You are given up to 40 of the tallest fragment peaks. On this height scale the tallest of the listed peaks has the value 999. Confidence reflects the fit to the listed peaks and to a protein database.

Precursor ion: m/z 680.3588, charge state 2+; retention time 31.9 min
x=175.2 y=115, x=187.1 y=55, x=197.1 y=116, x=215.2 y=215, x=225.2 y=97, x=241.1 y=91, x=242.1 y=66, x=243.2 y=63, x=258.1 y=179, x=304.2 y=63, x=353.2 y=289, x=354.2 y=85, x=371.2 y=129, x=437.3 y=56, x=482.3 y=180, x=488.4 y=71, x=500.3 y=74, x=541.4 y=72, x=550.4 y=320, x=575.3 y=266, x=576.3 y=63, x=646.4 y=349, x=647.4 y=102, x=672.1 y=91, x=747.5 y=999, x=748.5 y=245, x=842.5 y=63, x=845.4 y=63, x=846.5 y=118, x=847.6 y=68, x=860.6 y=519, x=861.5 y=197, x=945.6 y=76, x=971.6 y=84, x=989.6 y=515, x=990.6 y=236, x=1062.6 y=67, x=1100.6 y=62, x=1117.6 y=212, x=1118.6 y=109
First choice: ELQELTASAIER
Estimated probability: 99%
Alternatives: n/a
PTMs: none
Monoisotopic mass: 1358.7042 Da
Precursor mass error: -0.8 ppm
Cleavages seen: 9 of 11
Neutral mass: 1358.703 Da
Residues the ladder does not order: E1-L2, A9-I10
What each peak is:
x=175.2 y=115 "y1", x=187.1 y=55 "n/a", x=197.1 y=116 "n/a", x=215.2 y=215 "a2", x=225.2 y=97 "b2-H2O", x=241.1 y=91 "n/a", x=242.1 y=66 "n/a", x=243.2 y=63 "b2", x=258.1 y=179 "n/a", x=304.2 y=63 "y2", x=353.2 y=289 "b3-H2O", x=354.2 y=85 "n/a", x=371.2 y=129 "b3", x=437.3 y=56 "n/a", x=482.3 y=180 "b4-H2O", x=488.4 y=71 "y4", x=500.3 y=74 "b4", x=541.4 y=72 "n/a", x=550.4 y=320 "y10-H2O++", x=575.3 y=266 "y5", x=576.3 y=63 "y5 M+1", x=646.4 y=349 "y6", x=647.4 y=102 "y6 M+1", x=672.1 y=91 "n/a", x=747.5 y=999 "y7", x=748.5 y=245 "y7 M+1", x=842.5 y=63 "y8-H2O", x=845.4 y=63 "n/a", x=846.5 y=118 "n/a", x=847.6 y=68 "n/a", x=860.6 y=519 "y8", x=861.5 y=197 "y8 M+1", x=945.6 y=76 "n/a", x=971.6 y=84 "y9-H2O", x=989.6 y=515 "y9", x=990.6 y=236 "y9 M+1", x=1062.6 y=67 "n/a", x=1100.6 y=62 "y10-NH3", x=1117.6 y=212 "y10", x=1118.6 y=109 "y10 M+1"

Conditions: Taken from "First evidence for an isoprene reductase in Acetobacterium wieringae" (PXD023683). The sample: organism: enrichment culture (Acetobacterium wieringae and Comamonas sp.); material: cells; medium: H2/bicarbonate minimal medium; treatment: no isoprene; time: 10 days. Protease used: trypsin. The fragmentation method was HCD, and the measurements were made on Orbitrap Fusion Lumos. Expect fragment mass errors of up to 0.5 m/z.